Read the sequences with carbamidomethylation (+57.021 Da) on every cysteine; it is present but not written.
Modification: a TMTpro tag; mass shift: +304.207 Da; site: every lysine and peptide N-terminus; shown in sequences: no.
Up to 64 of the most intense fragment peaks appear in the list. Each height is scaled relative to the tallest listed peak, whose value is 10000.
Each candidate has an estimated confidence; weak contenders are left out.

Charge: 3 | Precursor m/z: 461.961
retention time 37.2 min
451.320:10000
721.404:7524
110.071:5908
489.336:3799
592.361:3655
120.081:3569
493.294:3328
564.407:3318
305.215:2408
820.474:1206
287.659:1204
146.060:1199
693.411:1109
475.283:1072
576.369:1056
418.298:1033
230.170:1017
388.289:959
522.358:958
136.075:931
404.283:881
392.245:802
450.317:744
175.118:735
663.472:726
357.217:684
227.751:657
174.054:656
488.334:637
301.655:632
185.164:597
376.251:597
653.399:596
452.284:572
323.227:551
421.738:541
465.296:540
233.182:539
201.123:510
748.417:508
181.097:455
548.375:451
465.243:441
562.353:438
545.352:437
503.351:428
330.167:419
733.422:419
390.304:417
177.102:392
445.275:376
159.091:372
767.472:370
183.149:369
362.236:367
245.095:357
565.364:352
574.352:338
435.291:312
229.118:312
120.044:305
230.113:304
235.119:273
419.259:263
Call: STVEVIK
How sure: weak
Close rivals: STVEVLK (very weak)
Neutral mass: 1382.861 Da
Matched peaks under the best match: y1 451.320; b4 721.404; b3 592.361; b2 493.294; y2 564.407; cleaved tag 305.215; b5 820.474; a4 693.411; b2-H2O 475.283; b1 392.245; y3 663.472; a2 465.296; internal-TV 201.123; internal-TVE 330.167; b3-H2O 574.352; internal-VE 229.118

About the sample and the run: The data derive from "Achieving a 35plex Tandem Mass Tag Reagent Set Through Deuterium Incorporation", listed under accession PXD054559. The sample was obtained from Homo sapiens. Conditions of this sample: material: cells. Enzymatic digestion was performed using trypsin. The peptide ions were fragmented by HCD.